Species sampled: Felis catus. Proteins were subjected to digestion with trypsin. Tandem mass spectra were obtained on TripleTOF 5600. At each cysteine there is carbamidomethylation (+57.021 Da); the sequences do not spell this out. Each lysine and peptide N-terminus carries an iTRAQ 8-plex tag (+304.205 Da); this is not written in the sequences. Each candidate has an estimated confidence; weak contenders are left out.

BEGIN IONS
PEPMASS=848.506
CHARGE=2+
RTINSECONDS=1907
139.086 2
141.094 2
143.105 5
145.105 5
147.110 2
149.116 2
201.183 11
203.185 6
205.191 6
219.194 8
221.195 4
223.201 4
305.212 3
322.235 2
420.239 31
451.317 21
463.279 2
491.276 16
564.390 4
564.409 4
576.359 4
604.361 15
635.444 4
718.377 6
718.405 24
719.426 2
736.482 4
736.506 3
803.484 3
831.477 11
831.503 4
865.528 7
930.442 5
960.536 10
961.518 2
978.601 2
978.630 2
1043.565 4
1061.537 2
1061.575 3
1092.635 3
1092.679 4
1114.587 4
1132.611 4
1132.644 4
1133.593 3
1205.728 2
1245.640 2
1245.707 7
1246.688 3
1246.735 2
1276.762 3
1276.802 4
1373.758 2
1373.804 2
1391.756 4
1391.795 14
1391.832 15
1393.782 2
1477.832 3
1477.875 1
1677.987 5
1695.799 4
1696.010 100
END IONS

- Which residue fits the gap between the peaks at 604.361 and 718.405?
  Peak-to-peak difference 114.044; matches asparagine (N), residue mass 114.043.

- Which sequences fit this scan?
  1. DALNIETAIK 99%

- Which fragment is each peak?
  - 451.317: y1 +K
- 564.409: y2 +I
- 635.444: y3 +A
- 736.482: y4 +T
- 865.528: y5 +E
- 978.601: y6 +I
- 1092.635: y7 +N
- 1205.728: y8 +L
- 1276.762: y9 +A
- 420.239: b1 +D
- 491.276: b2 +A
- 604.361: b3 +L
- 718.405: b4 +N
- 831.477: b5 +I
- 960.536: b6 +E
- 1061.575: b7 +T
- 1132.611: b8 +A
- 1245.707: b9 +I
- 1043.565: b7-H2O
- 1114.587: b8-H2O
- 463.279: a2
- 576.359: a3
- 1696.010: precursor
- 305.212: tag ion

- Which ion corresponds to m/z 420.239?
  The peak at m/z 420.239 belongs to b1, i.e. the first residue (D), charge 1+.